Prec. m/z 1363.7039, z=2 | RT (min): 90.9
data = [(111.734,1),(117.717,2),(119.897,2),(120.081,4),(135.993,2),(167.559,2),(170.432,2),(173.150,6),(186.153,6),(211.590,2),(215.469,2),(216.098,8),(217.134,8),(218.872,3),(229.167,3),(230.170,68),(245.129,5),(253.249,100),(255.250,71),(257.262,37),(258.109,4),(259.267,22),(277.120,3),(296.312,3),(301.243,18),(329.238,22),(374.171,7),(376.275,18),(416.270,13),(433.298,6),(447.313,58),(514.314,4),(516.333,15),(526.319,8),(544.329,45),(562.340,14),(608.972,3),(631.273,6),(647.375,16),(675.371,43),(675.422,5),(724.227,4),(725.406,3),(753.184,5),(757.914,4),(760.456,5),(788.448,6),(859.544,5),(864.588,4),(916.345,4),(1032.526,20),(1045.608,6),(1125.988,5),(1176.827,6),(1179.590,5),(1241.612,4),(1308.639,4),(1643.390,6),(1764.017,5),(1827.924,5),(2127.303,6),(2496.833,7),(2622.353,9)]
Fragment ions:
m/z 230.17: tag ion
m/z 447.31: y2
m/z 544.33: b3
m/z 675.37: b4
m/z 329.24: b1
m/z 1032.53: b7
m/z 301.24: a1
m/z 376.28: y1
m/z 647.38: a4
m/z 516.33: a3
m/z 562.34: y3
m/z 416.27: b2
m/z 526.32: b3-H2O
m/z 374.17: internal MIE
m/z 631.27: internal PFEGEA
m/z 788.45: b5
m/z 1045.61: y8
m/z 859.54: y6
m/z 760.46: a5
m/z 1179.59: b8
m/z 675.42: y4
m/z 1308.64: b9
m/z 120.08: imm F
m/z 258.11: internal GEA
Assignment: (tmt)-VSQMIEDFEPFEGEALLDAK(tmt), very high, 99%
Modified residues: a TMT 6/10/11-plex tag on the N-terminus and a TMT 6/10/11-plex tag on K20 | Elemental formula: C117[13C]8H194N24[15N]2O39S | Theoretical neutral mass: 2725.3926 Da | Backbone bonds with an ion: 14 of 19 | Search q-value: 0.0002 | Residues the ladder does not order: E6-D7, P10-E12, G13-E14, A15-L16

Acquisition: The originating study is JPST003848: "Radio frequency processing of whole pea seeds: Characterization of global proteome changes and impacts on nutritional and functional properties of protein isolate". The origin of the sample is Lathyrus oleraceus subsp. oleraceus. Sample conditions: material: seed protein isolate. The protease used was trypsin. Analysis was carried out on Q Exactive.